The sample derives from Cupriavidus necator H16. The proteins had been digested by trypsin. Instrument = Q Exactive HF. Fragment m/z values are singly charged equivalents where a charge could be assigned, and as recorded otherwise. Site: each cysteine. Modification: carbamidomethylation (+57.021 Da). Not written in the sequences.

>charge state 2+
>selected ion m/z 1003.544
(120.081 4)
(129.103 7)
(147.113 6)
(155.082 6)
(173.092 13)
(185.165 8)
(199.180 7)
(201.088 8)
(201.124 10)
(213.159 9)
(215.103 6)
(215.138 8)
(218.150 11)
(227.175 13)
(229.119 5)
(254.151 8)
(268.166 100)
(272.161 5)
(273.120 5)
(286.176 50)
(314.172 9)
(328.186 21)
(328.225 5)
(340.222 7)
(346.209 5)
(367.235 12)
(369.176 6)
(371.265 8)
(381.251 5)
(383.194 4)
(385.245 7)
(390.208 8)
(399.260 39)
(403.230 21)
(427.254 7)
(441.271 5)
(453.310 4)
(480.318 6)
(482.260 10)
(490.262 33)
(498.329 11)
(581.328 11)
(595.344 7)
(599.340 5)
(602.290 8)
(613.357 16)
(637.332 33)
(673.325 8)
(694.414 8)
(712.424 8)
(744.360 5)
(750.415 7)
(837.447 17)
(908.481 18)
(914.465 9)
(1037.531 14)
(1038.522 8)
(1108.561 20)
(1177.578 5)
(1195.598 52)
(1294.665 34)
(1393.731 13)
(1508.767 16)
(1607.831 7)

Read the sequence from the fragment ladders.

Precursor m/z 1003.544 at 2+ works out to 2005.073 Da neutral mass.

y-ion series, C-terminus onward, starting at 19.018 (water plus a proton):
y1 147.113: +128.095 = K
y2 218.150: +71.037 = A
y3 346.209: +128.059 = Q
y4 403.230: +57.021 = G
y5 490.262: +87.032 = S
y6 637.332: +147.070 = F
y7 750.415: +113.083 = L/I
y8 837.447: +87.032 = S
y9 908.481: +71.034 = A
y10 1037.531: +129.050 = E
y11 1108.561: +71.030 = A
y12 1195.598: +87.037 = S
y13 1294.665: +99.067 = V
y14 1393.731: +99.066 = V
y15 1508.767: +115.036 = D
y16 1607.831: +99.064 = V
Step from the last y ion to MH+: 398.25 = an open gap

Reading from the N-terminal end, the b series starts at a proton (1.007):
b2 173.092: +172.085 = a gap that could be A + T
b3 286.176: +113.084 = L/I
b4 399.260: +113.084 = L/I
b5 498.329: +99.069 = V
b6 613.357: +115.028 = D
b7 712.424: +99.067 = V

So far the sequence reads [gap 172.085]LLVDVVSAEASLFSGQAK, with masses in place of the unread parts. Read L as L or I.

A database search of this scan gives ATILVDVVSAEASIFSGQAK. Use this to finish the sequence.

AT weighs 172.085, for the gap of 172.085.
Whole peptide: calculated 2005.073 Da, measured 2005.073.

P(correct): 0.99
Assigned peaks: [(120.081, "imm(F)"), (129.103, "y1-H2O"), (147.113, "y1"), (155.082, "b2-H2O"), (173.092, "b2"), (185.165, "internal-LV-CO"), (199.180, "internal-IL-CO"), (201.088, "internal-AE"), (201.124, "y2-NH3"), (213.159, "internal-LV"), (215.103, "internal-VD"), (215.138, "internal-TI"), (218.150, "y2"), (227.175, "internal-IL"), (254.151, "internal-ASI-H2O"), (268.166, "b3-H2O"), (272.161, "internal-ASI"), (273.120, "internal-SGQ"), (286.176, "b3"), (314.172, "internal-VDV"), (328.186, "internal-LVD"), (328.225, "internal-TIL"), (346.209, "y3"), (371.265, "a4"), (381.251, "b4-H2O"), (399.260, "b4"), (403.230, "y4"), (427.254, "internal-LVDV"), (441.271, "internal-ILVD"), (480.318, "b5-H2O"), (490.262, "y5"), (498.329, "b5"), (595.344, "b6-H2O"), (613.357, "b6"), (637.332, "y6"), (694.414, "b7-H2O"), (712.424, "b7"), (750.415, "y7"), (837.447, "y8"), (908.481, "y9"), (1037.531, "y10"), (1108.561, "y11"), (1177.578, "y12-H2O"), (1195.598, "y12"), (1294.665, "y13"), (1393.731, "y14"), (1508.767, "y15"), (1607.831, "y16")]